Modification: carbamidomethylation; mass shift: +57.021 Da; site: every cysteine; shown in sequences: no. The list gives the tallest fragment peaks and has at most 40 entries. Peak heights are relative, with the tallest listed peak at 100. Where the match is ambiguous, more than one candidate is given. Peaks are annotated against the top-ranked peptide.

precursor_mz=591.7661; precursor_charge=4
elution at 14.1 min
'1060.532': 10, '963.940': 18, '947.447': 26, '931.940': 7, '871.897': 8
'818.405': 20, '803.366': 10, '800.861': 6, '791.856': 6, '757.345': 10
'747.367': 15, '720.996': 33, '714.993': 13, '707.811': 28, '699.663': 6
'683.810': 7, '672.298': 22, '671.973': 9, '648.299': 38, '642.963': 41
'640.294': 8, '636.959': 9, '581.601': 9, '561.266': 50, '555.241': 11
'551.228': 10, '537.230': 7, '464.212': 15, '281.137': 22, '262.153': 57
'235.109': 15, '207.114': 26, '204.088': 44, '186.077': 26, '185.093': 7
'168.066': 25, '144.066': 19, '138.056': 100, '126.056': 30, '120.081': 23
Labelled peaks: 262.153: y(2) +SR | 464.212: y(4) +SD | 561.266: y(5) +P | 281.137: y(5) 2+ | 648.299: y(6) +S | 747.367: y(7) +V | 818.405: y(8) +A | 947.447: y(9) +E | 1060.532: y(10) +L | 803.366: y(15) 2+ | 871.897: y(16) 2+ +H | 581.601: y(16) 3+ | 963.940: y(18) 2+ +PS | 642.963: y(18) 3+ | 671.973: y(19) 3+ +S | 235.109: b(2) +FS | 551.228: b(10) 2+ | 672.298: b(12) 2+ +LE | 707.811: b(13) 2+ +A | 757.345: b(14) 2+ +V | 800.861: b(15) 2+ +S | 931.940: y(18)-CH4SO 2+ | 791.856: b(15)-H2O 2+ | 207.114: a(2) | 138.056: ox HexNAc fragment | 144.066: ox HexNAc fragment | 168.066: ox HexNAc-2H2O | 186.077: ox HexNAc-H2O | 204.088: ox HexNAc | 720.996: Y0 3+ | 185.093: internal SP | 120.081: F immonium
Possible peptides: {"FSPSHSSM(ox)SHLEAVSPSDSR and O-linked sugar of composition HexNAc1 (+203.079 Da), position not fixed by the fragments": 0.90}

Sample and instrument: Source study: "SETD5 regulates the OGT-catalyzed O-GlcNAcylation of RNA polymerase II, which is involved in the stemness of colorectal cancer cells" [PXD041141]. The sample was obtained from Homo sapiens. Sample details: strain: HEK293T; material: cells, anti-FLAG immunoprecipitate (SETD5 gel band); genotype: Flag-SETD5 and OGT overexpression; treatment: Thiamet-G (OGA inhibitor); extract: anti-FLAG immunoprecipitation, in-gel tryptic digest. Enzymatic digestion was performed using trypsin. Mass spectrometer: Orbitrap Fusion Lumos. Fragmentation method: HCD.